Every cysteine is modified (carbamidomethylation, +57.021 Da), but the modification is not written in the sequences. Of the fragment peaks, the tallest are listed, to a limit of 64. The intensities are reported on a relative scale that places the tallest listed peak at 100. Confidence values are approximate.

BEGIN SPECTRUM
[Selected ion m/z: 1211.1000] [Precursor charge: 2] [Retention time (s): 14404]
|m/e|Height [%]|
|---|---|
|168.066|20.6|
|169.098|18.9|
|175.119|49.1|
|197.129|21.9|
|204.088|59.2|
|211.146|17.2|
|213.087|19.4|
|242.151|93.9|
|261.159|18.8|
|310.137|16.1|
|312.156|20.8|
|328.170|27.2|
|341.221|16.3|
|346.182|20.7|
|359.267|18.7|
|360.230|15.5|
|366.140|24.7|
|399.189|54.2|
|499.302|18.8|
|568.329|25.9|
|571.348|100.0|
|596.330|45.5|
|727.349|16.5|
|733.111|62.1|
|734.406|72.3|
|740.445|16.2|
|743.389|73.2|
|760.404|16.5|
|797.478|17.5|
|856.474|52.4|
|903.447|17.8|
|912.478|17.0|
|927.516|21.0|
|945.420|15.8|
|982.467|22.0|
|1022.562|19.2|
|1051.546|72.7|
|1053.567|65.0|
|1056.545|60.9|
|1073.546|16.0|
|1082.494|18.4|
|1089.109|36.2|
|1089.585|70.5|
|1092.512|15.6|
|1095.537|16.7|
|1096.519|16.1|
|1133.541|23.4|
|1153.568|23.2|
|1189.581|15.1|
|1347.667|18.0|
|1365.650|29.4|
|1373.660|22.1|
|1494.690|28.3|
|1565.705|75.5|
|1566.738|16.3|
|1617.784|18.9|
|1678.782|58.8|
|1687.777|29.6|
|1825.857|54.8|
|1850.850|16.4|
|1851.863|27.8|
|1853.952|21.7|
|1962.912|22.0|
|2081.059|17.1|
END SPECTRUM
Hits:
  MTLLHFLAELCENDYPDVLK (very high, 99%)
Modifications: only the fixed ones; Source protein: Protein diaphanous homolog 1 (DIAPH1, O60610); Species: Homo sapiens; Precursor neutral mass: 2420.185 Da; Residues the ladder does not order: M1-L3, L10-C11, E12-D14, P16-D17, V18-K20
Explained peaks: 359.267 [y3]; 571.348 [y5]; 734.406 [y6]; 1092.512 [y9]; 1365.650 [y11]; 1494.690 [y12]; 1565.705 [y13]; 1678.782 [y14]; 1825.857 [y15]; 1962.912 [y16]; 346.182 [b3]; 596.330 [b5]; 743.389 [b6]; 856.474 [b7]; 927.516 [b8]; 1056.545 [b9]; 1687.777 [b14]; 1850.850 [b15]; 328.170 [b3-H2O]; 568.329 [a5]; 312.156 [int(PDV)]; 1851.863 [b15 iso1]

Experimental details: The material is from Homo sapiens. Sample details: strain: OVISE; material: cultured cells; genotype: ARID1A mutant with tet-inducible wild-type ARID1A; treatment: vehicle (DMSO); time: 96 h; medium: RPMI 1640 with 10% fetal calf serum. Proteins were proteolysed with trypsin. Fragmented using HCD.